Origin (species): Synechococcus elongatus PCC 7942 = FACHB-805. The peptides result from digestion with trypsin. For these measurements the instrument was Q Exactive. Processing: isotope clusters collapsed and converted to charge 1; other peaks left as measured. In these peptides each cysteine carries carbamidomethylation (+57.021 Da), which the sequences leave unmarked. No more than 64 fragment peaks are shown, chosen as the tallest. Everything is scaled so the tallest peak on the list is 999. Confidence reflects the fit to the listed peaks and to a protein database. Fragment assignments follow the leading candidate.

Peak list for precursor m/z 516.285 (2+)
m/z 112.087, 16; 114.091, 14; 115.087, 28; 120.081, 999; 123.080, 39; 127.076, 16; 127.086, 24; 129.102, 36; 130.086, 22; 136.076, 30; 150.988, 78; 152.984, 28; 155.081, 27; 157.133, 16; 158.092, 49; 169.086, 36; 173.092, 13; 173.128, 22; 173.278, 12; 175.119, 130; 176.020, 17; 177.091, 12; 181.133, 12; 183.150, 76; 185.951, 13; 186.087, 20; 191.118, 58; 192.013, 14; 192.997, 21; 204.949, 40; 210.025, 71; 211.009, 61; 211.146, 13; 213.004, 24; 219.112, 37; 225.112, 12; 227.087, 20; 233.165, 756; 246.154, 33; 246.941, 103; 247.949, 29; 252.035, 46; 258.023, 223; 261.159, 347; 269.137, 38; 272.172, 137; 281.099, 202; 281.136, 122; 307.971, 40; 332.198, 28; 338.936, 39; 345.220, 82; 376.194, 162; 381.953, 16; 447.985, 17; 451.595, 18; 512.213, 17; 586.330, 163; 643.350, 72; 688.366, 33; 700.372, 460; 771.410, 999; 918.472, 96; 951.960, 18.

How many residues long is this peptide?
It contains 11 residues.

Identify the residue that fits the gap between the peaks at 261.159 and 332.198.
Observed difference: 71.039. Matching residue: alanine (A). Residue mass: 71.037.

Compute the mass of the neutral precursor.
1030.555 Da, i.e. (m/z − 1.00728) × 2.

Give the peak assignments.
112.087 is immonium R-NH3, 120.081 is immonium F, 127.086 is GP-CO internal, 155.081 is GP internal, 158.092 is y1-NH3, 175.119 is y1, 183.150 is PI-CO internal, 186.087 is AGG internal, 191.118 is FA-CO internal, 211.146 is PI internal, 219.112 is FA internal, 233.165 is a2, 261.159 is b2, 332.198 is b3, 376.194 is y4, 586.330 is y6, 643.350 is y7, 700.372 is y8, 771.410 is y9, 918.472 is y10

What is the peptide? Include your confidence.
1. LFAGGPIGSGR (prob. 99%)